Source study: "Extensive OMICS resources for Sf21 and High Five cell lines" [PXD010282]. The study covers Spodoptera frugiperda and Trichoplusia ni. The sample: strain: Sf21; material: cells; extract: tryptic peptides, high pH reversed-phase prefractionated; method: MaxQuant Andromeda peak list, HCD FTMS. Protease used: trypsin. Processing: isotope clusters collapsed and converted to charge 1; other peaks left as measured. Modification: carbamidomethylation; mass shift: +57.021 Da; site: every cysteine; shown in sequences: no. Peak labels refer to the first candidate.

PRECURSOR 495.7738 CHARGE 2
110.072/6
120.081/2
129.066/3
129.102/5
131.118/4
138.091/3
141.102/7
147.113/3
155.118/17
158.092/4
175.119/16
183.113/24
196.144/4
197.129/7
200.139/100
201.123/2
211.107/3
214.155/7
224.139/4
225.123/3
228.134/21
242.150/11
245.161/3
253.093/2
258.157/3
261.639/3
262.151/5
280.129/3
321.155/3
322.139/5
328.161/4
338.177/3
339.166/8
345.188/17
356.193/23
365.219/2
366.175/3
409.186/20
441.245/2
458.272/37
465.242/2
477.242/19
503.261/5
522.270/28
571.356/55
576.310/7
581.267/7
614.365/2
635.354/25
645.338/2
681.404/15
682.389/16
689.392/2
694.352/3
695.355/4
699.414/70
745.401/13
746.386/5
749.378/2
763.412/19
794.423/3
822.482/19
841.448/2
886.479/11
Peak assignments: {"y1 +R": 175.119, "y3 +SM(+15.99)": 409.186, "y4 +L": 522.270, "y4++": 261.639, "y5 +I": 635.354, "y6 +Q": 763.412, "b2 +NL": 228.134, "b3 +Q": 356.193, "y1-NH3": 158.092, "y2-CH4SO": 258.157, "y3-CH4SO": 345.188, "y4-CH4SO": 458.272, "y5-CH4SO": 571.356, "y6-CH4SO": 699.414, "y6-H2O": 745.401, "y6-NH3": 746.386, "b2-NH3": 211.107, "b3-NH3": 339.166, "a2": 200.139}
Likeliest peptide: NLQILSM(+15.99)R - 0.99
Mods: oxidation on M7
Elemental formula: C41H75N13O13S
Monoisotopic mass: 989.5328 Da
Matched intensity: 64%
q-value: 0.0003
Residues whose order the peaks leave open: N1-L2, S6-M7